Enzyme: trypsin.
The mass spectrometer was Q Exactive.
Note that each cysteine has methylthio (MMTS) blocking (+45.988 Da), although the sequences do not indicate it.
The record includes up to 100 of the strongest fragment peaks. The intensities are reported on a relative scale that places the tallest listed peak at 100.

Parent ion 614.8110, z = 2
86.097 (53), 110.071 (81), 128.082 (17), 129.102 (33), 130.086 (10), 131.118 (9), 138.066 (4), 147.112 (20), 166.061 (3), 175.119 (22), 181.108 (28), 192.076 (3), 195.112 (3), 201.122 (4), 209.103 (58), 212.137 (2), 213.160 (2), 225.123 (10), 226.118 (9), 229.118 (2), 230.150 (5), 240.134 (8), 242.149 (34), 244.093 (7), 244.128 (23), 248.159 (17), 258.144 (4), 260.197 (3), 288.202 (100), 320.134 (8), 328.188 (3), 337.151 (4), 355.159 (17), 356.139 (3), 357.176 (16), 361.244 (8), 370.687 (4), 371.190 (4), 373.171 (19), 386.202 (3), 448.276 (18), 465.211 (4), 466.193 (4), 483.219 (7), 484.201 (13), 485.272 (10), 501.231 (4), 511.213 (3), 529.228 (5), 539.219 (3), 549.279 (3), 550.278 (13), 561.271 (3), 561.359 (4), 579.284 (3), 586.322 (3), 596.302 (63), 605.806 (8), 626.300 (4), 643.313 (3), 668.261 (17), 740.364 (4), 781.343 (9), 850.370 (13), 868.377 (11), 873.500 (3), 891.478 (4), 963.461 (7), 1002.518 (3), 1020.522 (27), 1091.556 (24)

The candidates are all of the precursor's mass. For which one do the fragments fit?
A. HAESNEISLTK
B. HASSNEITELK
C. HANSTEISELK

HAESNEISLTK (A).

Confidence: 99%
Peak annotations: immonium H = 110.071; b2 = 209.103; immonium L/I = 86.097; y1-H2O = 129.102; a2 = 181.108; y9 = 1020.522; y10 = 1091.556; y1 = 147.112; y4 = 448.276; y2 = 248.159; b6 = 668.261; internal-NEI = 357.176; b8-H2O = 850.370; b8 = 868.377; y1-NH3 = 130.086; b7 = 781.343; y3 = 361.244; parent-H2O^2 = 605.806; b3-H2O = 320.134; internal-NE = 244.093; y2-H2O = 230.150; y8 = 891.478; internal-IS = 201.122; y5 = 561.359; b5 = 539.219